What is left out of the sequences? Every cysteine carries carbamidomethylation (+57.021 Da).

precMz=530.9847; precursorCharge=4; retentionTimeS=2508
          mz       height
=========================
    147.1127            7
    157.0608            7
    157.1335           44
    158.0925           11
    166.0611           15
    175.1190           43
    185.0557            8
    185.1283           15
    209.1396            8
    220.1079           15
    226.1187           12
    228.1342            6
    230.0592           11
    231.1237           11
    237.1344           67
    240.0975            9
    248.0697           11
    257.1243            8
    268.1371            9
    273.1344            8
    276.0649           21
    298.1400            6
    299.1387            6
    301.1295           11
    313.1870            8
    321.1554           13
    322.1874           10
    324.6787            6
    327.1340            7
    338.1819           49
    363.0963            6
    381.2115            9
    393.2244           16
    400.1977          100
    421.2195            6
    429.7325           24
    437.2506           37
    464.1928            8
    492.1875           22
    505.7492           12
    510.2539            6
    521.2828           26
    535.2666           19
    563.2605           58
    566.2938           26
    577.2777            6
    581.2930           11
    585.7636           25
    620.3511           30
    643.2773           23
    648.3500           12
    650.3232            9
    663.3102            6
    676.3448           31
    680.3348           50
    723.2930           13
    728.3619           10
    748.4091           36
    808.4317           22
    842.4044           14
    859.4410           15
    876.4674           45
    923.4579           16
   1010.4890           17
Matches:
  VHYYLCDCSDKNEVYR - 99%
Mods: only the fixed ones; Theoretical neutral mass: 2119.9092 Da; Explained intensity: 61%; Cleavages seen: 14 of 15; Observed mass: 2119.910 Da
Fragment ions: 175.1190 y1 | 338.1819 y2 | 437.2506 y3 | 566.2938 y4 | 680.3348 y5 | 808.4317 y6 | 923.4579 y7 | 1010.4890 y8 | 505.7492 y8++ | 585.7636 y9++ | 643.2773 y10++ | 723.2930 y11++ | 237.1344 b2 | 400.1977 b3 | 563.2605 b4 | 676.3448 b5 | 158.0925 y1-NH3 | 321.1554 y2-NH3 | 663.3102 y5-NH3 | 209.1396 a2 | 535.2666 a4 | 648.3500 a5 | 230.0592 internal CS-H2O | 248.0697 internal CS | 273.1344 internal HY-CO | 276.0649 internal CD | 299.1387 internal YY-CO | 301.1295 internal HY | 327.1340 internal YY | 363.0963 internal DCS | 464.1928 internal HYY | 577.2777 internal HYYL
Likely co-fragmented peptide: KHPEASVNFAEFSK, charge 3, m/z 530.94; its peaks: 147.1127 y1 | 381.2115 y3 | 510.2539 y4 | 581.2930 y5 | 650.3232 b6 | 728.3619 y6 | 842.4044 y7

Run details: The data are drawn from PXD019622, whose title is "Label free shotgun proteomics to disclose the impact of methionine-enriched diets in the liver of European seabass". The sample analysed here came from Dicentrarchus labrax. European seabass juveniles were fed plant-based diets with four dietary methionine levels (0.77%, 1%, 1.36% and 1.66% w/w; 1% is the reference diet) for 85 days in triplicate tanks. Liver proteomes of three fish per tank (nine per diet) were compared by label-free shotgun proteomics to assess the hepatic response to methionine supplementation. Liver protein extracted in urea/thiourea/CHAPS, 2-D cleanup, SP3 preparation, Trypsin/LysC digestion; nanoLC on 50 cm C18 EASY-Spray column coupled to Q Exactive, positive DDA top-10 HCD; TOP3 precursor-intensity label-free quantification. Conditions of this sample: material: liver; time: 85 days of feeding. Proteins were cut into peptides with trypsin. What were the spectra measured on? Q Exactive.